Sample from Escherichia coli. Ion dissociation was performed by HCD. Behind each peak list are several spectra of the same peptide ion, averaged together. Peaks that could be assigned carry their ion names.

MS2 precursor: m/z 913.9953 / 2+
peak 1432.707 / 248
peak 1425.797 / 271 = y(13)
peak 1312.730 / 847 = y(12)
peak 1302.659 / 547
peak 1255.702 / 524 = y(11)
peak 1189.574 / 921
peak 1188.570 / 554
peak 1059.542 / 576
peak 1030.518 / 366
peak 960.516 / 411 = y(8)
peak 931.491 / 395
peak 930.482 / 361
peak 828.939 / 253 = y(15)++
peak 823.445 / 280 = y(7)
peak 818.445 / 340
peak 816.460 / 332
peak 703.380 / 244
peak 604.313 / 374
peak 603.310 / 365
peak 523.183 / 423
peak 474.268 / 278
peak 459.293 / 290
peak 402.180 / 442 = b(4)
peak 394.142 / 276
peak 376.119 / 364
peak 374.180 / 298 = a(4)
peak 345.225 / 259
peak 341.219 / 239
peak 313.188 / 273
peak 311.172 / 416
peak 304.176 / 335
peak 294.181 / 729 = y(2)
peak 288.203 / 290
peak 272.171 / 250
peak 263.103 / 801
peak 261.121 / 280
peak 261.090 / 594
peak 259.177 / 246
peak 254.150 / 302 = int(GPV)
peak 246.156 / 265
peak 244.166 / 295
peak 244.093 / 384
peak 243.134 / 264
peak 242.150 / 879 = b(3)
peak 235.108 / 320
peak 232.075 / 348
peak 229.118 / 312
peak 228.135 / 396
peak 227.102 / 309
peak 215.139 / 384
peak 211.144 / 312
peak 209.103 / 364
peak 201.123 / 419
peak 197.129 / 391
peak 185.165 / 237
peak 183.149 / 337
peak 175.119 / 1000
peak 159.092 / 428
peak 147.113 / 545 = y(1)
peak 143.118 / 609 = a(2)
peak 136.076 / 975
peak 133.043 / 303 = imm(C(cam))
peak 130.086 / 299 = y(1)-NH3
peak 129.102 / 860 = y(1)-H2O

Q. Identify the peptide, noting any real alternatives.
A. AVAC(cam)LGPVVHTLLSDFK (confidence 99%)

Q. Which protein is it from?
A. Esterase FrsA (frsA, P04335), residues 292 to 308.